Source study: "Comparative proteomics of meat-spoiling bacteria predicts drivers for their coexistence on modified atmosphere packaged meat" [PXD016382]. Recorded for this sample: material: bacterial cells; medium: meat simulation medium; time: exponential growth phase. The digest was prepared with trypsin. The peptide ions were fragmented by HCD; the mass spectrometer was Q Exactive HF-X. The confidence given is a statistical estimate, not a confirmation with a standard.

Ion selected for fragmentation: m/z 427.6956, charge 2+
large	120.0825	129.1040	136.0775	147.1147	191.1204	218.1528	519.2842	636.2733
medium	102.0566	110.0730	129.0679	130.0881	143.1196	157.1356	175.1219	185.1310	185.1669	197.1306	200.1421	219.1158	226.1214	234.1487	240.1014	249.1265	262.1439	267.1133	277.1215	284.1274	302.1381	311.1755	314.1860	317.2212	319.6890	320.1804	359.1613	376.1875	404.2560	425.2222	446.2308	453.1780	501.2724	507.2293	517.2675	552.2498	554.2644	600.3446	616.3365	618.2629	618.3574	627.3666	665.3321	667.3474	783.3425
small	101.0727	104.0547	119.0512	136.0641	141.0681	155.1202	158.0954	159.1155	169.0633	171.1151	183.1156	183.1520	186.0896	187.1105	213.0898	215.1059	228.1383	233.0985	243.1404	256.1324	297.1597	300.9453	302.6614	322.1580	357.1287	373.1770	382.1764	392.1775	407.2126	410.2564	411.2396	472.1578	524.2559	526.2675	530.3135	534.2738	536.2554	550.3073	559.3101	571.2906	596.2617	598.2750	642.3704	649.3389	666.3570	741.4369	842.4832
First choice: AFEMNDK (prob. 0.99)
Calculated mass: 853.3640 Da
Error: +14.8 ppm
Share of listed intensity explained: 42%
Bonds covered: 6 of 6
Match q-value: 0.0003
Precursor neutral mass: 853.377 Da
Order not shown by the fragments: none
Annotated peaks:
y1 147.1147
y2 262.1439
y3 376.1875
y4 507.2293
y5 636.2733
y6 783.3425
y6^2+ 392.1775
b2 219.1158
y1-18 129.1040
y1-17 130.0881
y3-17 359.1613
y5-18 618.2629
a2 191.1204
Imm-E 102.0566
Imm-M 104.0547
Imm-F 120.0825
Looks chimeric with: HEGEVIVAPDSK (3+, m/z 427.56): y2 234.1487, b2 267.1133, y4 446.2308, b4 453.1780, y5 517.2675, b5 552.2498, y6 616.3365, b6 665.3321